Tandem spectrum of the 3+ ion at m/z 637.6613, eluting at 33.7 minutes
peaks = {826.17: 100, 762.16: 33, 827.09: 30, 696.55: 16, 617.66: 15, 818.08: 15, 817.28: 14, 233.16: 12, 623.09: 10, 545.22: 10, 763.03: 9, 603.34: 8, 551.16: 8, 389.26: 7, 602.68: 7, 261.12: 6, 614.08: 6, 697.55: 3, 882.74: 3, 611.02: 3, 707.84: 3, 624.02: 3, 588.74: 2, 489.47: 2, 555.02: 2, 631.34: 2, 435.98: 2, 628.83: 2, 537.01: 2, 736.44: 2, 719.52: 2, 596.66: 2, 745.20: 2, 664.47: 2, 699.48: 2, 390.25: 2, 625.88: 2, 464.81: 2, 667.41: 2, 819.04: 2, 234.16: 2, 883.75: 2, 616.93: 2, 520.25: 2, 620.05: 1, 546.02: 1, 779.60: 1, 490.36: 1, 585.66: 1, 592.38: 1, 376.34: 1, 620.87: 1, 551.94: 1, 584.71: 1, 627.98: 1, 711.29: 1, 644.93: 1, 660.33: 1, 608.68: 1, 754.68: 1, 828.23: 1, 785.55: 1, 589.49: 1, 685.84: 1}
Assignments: 537.01 y9^2, 623.09 y11^2, 696.55 y12^2, 233.16 a2, 762.16 y13^2 or b13^2, 826.17 y14^2 or b14^2
Rank 1: FIQMFGDVVQEIDKNK, 0.99
Modifications: none; Molecular formula: C86H135N21O26S; Calculated mass: 1909.9608 Da; Cleavages seen: 3 of 15; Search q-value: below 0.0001; Neutral mass: 1909.962 Da

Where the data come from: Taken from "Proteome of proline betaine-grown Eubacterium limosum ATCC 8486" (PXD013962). The biological material was derived from Eubacterium limosum. Proteolysis: trypsin. Instrument for these spectra: Orbitrap Fusion. Fragment m/z values are accurate only to about 0.5.